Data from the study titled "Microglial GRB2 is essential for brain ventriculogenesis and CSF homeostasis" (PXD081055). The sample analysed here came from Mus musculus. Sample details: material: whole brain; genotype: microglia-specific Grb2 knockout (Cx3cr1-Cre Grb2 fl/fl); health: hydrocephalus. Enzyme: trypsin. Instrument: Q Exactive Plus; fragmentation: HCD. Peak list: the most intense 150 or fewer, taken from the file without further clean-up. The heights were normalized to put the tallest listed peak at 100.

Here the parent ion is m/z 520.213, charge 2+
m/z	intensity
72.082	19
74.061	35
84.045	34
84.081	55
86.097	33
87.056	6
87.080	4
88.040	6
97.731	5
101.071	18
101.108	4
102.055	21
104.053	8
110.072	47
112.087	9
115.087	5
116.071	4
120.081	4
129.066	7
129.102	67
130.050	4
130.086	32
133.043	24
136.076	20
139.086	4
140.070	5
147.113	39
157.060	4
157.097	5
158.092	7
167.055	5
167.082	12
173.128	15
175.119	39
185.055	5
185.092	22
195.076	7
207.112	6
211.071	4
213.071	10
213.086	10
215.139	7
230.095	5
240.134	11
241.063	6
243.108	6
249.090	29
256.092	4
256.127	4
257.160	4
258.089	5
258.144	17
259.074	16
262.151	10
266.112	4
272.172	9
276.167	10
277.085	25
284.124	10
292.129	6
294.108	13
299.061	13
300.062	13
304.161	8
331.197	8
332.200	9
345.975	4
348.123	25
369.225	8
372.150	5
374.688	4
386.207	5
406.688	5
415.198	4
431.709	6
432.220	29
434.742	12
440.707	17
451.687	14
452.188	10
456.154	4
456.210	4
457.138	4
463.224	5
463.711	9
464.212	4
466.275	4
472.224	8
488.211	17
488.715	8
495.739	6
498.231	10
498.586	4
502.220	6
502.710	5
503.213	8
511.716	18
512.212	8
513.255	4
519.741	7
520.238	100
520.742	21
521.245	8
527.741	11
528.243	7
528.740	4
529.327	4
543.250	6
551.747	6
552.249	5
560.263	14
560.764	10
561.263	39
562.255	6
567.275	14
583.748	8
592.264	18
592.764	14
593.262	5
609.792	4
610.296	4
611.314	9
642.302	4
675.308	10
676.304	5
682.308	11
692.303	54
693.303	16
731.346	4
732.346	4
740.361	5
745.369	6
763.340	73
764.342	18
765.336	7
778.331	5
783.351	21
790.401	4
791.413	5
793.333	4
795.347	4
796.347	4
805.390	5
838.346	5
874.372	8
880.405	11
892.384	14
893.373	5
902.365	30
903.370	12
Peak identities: 175.119 [y1], 304.161 [y2], 432.220 [y3], 561.263 [y4], 692.303 [y5], 763.340 [y6], 892.384 [y7], 277.085 [b2], 348.123 [b3], 158.092 [y1-NH3], 415.198 [y3-NH3], 543.250 [y4-H2O], 874.372 [y7-H2O], 213.086 [b2-CH4SO], 259.074 [b2-H2O], 284.124 [b3-CH4SO], 249.090 [a2], 488.211 [precursor-CH4SO 2+], 84.045 [Imm-E-H2O], 101.071 [Imm-Q], 102.055 [Imm-E], 104.053 [Imm-M], 112.087 [Imm-R-NH3], 488.715 [precursor-CH4SO 2+ 13C], 693.303 [y5 13C], 764.342 [y6 13C]
First choice: M[+15.9949]EAMEQER
Posterior probability: 0.99
Modifications: oxidation on M1
Backbone bonds with an ion: 7 of 7
From protein: Rabphilin-3A (Rph3a, P47708)
Position in protein: 64-71
Neutral mass: 1038.411 Da
Order not shown by the fragments: none